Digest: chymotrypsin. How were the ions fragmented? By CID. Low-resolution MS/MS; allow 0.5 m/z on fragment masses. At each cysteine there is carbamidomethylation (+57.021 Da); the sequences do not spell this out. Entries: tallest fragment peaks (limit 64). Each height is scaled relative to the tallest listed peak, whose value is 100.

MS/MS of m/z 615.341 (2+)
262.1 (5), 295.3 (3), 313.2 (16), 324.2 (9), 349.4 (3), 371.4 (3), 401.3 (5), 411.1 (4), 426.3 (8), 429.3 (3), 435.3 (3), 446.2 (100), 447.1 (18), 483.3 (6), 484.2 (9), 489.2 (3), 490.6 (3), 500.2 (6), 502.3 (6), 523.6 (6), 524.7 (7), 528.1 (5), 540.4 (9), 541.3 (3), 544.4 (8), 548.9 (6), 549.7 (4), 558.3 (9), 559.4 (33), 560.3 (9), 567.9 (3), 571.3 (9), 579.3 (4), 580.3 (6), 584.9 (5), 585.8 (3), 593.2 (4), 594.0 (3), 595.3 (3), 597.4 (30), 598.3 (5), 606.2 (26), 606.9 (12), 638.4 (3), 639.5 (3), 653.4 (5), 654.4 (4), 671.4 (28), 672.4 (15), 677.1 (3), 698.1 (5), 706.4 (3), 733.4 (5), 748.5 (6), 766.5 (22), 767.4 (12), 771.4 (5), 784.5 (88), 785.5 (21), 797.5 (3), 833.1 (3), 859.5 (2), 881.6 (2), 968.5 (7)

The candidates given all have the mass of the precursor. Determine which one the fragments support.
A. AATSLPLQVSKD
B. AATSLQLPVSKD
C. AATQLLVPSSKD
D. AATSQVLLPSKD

Final answer: D, AATSQVLLPSKD. b and y ions with a match: 8 for A, 6 for B, 8 for C and 12 for D.

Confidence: high, 99%
Annotation: 262.1 (y2+), 446.2 (y4+), 559.4 (y5+), 672.4 (y6+), 771.4 (y7+), 544.4 (y10++), 558.3 (b6+), 671.4 (b7+), 784.5 (b8+), 429.3 (y4-NH3+), 313.2 (b4-H2O+), 653.4 (b7-H2O+), 766.5 (b8-H2O+), 606.2 (p-H2O++), 447.1 (y4+ M+1), 560.3 (y5+ M+1), 785.5 (b8+ M+1)